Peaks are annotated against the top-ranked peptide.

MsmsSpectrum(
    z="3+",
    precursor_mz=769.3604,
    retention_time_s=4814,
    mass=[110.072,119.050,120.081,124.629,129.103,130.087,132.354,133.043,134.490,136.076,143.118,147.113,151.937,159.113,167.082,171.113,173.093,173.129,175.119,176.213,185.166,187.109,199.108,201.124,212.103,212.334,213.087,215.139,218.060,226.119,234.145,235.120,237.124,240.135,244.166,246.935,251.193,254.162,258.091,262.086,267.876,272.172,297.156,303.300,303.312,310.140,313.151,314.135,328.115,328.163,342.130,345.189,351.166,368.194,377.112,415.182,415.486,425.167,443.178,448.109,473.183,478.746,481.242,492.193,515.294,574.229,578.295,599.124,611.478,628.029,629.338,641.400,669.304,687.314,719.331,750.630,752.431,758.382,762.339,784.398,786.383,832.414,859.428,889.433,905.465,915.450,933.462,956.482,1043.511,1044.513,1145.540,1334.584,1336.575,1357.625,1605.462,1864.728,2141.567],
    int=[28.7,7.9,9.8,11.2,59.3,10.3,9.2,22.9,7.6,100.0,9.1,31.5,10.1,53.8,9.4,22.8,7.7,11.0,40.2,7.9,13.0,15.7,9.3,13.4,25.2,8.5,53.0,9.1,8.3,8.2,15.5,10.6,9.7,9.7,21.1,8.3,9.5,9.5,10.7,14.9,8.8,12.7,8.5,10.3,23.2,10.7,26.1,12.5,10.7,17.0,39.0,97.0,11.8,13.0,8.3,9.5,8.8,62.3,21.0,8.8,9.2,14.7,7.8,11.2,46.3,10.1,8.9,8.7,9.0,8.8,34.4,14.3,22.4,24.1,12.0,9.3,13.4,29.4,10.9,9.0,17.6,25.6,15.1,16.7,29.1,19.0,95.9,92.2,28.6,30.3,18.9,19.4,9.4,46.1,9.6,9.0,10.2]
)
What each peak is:
  175.119 y1 +R
  345.189 y3 +P(+15.99)G
  515.294 y5 +GL
  629.338 y6 +N
  758.382 y7 +E
  859.428 y8 +T
  956.482 y9 +P
  478.746 y9++
  1043.511 y10 +S
  1334.584 y12 +MC(+57.02)
  187.109 b2 +SV
  328.163 y3-NH3
  481.242 b5-H2O
  159.113 a2
  313.151 int. PNT
  415.182 int. SPTE
  473.183 int. PNTC(+57.02)
  574.229 int. PNTC(+57.02)T
  687.314 int. PNTC(+57.02)TL
  133.043 Imm-C(cam)
  1044.513 y10 iso1
Interpretation: SVPNTC(+57.02)TLVMC(+57.02)SPTENGLP(+15.99)GR, probability 75%
Neutral mass: 2305.059 Da

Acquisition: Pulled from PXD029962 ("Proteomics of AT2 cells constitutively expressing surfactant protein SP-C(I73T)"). Source organism: Mus musculus. Conditions of this sample: strain: C57BL/6J; material: isolated lung alveolar type 2 cells; genotype: Sftpc I73T knock-in with Emc3 deletion in AT2 cells (I73T/CreERT;Emc3 flox/flox). The protease here was trypsin. Acquisition: HCD on Q Exactive HF.